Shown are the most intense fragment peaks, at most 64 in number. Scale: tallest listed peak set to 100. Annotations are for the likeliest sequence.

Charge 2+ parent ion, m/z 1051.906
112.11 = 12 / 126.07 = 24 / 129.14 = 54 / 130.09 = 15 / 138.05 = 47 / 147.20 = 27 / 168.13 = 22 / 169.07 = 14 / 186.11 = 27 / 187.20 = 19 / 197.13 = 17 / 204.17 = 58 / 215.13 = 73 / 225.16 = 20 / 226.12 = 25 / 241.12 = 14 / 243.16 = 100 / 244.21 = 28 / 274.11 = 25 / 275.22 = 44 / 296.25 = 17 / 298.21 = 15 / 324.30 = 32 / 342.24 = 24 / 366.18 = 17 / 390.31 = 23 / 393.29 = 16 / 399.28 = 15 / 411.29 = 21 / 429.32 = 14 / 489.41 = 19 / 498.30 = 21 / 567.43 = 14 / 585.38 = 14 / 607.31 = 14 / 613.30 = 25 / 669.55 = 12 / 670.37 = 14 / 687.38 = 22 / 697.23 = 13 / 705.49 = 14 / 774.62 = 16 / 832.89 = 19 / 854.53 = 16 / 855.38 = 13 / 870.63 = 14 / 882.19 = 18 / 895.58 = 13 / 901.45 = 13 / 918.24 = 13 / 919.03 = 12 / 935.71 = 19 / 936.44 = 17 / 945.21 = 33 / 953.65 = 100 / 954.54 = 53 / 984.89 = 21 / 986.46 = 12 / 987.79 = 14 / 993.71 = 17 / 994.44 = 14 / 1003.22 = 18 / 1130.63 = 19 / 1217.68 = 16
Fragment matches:
147.20,y1
275.22,y2
390.31,y3
489.41,y4
705.49,y6
243.16,b2
342.24,b3
429.32,b4
129.14,y1-H2O
687.38,y6-H2O
225.16,b2-H2O
324.30,b3-H2O
411.29,b4-H2O
498.30,b5-H2O
585.38,b6-H2O
215.13,a2
1003.22,parent-H3PO4²⁺
Peptide candidates: {"ELVSSSSS(+79.97)GSDS(+79.97)DSEVDKK": "long shot, 10%", "ELVSSS(+79.97)SSGSDS(+79.97)DSEVDKK": "long shot, 10%", "ELVSSSSSGS(+79.97)DS(+79.97)DSEVDKK": "long shot, 10%", "ELVSS(+79.97)SSSGSDS(+79.97)DSEVDKK": "long shot, 10%", "something unlisted": "toss-up, 60%"}
Same sequence; the site is what is uncertain.
Observed mass: 2101.797 Da

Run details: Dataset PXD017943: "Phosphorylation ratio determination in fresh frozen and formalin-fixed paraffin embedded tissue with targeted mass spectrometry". Derived from Homo sapiens. Recorded for this sample: material: fresh frozen brain tissue; clinical group: normal brain. Instrument used: Orbitrap Fusion Lumos. Fragment tolerance: 0.5 m/z.